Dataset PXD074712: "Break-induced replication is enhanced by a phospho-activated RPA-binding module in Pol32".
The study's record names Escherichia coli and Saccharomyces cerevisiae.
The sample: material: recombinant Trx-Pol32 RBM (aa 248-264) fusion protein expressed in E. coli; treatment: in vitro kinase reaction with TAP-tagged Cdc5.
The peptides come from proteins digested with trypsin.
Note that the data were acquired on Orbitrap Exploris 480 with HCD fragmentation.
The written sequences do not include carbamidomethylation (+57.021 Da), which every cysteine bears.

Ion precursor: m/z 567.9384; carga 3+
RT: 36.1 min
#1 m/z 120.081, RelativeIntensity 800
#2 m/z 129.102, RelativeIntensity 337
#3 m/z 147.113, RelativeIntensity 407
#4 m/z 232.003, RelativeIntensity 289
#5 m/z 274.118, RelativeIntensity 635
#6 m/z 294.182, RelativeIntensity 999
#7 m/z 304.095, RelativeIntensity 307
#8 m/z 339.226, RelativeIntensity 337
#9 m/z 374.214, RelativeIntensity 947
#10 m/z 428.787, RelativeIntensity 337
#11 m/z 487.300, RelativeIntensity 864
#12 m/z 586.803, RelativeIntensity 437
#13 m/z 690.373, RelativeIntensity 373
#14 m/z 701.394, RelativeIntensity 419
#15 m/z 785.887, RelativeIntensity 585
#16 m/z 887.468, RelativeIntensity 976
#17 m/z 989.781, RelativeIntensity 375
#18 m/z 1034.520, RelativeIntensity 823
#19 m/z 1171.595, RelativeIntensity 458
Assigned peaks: [(887.468, "y8"), (374.214, "y3"), (487.300, "y4"), (1034.520, "y9"), (120.081, "imm F"), (785.887, "y14++"), (1171.595, "y10"), (701.394, "y6"), (304.095, "b3")]
Proposed peptide: MGDVQHFADDVIAQR
Match probability: 99%
Lower-ranked matches: -
PTMs: none | Precursor error: -0.4 ppm | Cleavages seen: 8 of 14 | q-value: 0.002 | Neutral mass: 1700.793 Da | Cleavage: one end was not made by the enzyme | Residues whose order the peaks leave open: G2-D3, V4-Q5, A8-D9, D10-V11, A13-R15